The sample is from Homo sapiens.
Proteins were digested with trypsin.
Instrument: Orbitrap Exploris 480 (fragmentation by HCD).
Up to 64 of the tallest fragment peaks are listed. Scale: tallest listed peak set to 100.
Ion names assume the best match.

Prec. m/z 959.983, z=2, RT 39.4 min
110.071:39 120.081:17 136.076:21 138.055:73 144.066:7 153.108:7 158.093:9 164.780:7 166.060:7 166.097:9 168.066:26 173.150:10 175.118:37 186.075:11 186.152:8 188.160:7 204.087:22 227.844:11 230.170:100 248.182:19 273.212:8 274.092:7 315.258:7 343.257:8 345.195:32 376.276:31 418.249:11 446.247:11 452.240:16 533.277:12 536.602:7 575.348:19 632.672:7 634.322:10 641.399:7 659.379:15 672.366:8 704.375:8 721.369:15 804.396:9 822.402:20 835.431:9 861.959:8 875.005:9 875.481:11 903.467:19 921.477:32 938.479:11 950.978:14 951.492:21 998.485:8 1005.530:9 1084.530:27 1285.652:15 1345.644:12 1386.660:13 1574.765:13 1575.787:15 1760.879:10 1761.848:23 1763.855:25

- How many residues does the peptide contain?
  Length: 15 residues.

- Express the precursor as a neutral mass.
  In daltons, 1917.951, from (m/z − 1.00728) × 2.

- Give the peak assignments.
  intact tag (230.170) | y_1 (175.118) | b_1 (345.195) | b_7 (921.477) | b_8 (1084.530) | Y immonium (136.076) | b_6 (822.402) | y_5 (575.348) | b_7-H2O (903.467) | y_11 (1285.652) | p-H2O++ (950.978) | y_14 (1574.765) | b_3 (533.277) | a_2 (418.249) | b_2 (446.247) | b_4 (634.322) | b_6-H2O (804.396) | y_7 (835.431) | y_1-NH3 (158.093) | y_8 (998.485)

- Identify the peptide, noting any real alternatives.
  (tmt)-DTSTSTVYMELSSLR (prob. 99%)

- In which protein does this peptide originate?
  Immunoglobulin heavy variable 1-46 (IGHV1-46, P01743), residues 92 to 106.

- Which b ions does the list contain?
  b1, b2, b3, b4, b6, b7 and b8.